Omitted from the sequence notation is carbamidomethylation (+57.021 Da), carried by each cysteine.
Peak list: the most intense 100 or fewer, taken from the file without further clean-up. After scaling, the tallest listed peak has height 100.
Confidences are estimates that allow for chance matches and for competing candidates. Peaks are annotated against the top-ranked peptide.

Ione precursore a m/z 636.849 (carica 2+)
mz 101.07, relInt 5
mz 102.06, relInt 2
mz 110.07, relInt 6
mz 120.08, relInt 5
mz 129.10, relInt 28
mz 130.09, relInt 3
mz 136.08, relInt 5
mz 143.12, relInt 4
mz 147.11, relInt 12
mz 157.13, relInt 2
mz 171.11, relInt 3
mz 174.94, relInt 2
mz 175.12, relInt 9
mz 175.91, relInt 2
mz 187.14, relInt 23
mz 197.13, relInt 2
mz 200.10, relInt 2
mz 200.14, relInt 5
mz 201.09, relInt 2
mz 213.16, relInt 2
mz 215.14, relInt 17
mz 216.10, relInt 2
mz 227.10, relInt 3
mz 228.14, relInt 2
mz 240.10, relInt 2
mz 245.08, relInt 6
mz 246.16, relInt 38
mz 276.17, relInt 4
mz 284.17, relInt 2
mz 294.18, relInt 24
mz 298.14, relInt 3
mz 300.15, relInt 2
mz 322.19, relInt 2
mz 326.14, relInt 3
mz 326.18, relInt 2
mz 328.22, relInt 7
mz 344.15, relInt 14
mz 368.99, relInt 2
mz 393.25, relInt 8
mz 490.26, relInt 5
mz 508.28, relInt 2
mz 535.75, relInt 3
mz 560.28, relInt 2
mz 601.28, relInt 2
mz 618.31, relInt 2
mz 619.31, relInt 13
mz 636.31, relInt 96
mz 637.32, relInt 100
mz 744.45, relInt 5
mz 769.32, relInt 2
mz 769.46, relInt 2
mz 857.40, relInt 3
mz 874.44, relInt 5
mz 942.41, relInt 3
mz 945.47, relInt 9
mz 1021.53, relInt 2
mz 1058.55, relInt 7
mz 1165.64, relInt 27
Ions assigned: 101.07 -> Q immonium, 129.10 -> y1-H2O+, 130.09 -> y1-NH3+, 147.11 -> y1+, 187.14 -> a2+, 197.13 -> b2-H2O+, 215.14 -> b2+, 328.22 -> b3+, 490.26 -> y4+, 618.31 -> y5+, 857.40 -> y7-NH3+, 874.44 -> y7+, 945.47 -> y8+, 1058.55 -> y9+
Potential peptides:
* TLLAQQQSQQK (very strong, 99%)
Modified residues: none; Matched intensity: 23%; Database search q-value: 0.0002; Protein's organism: Enterobacter cloacae; Neutral mass: 1271.683 Da; Residues the ladder does not order: T1-L2, S8-Q10

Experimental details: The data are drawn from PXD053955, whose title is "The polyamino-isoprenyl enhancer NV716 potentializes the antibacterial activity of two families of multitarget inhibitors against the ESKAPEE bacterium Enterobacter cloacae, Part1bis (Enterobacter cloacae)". Sample source (organism): Enterobacter cloacae. The sample: strain: ATCC 23355; material: cell lysate; extract: streptavidin enrichment of click-labelled proteins. The protein sample was treated with trypsin for digestion. Instrument = Q Exactive Plus. Charge deconvolution was applied to those fragments whose charge was readable.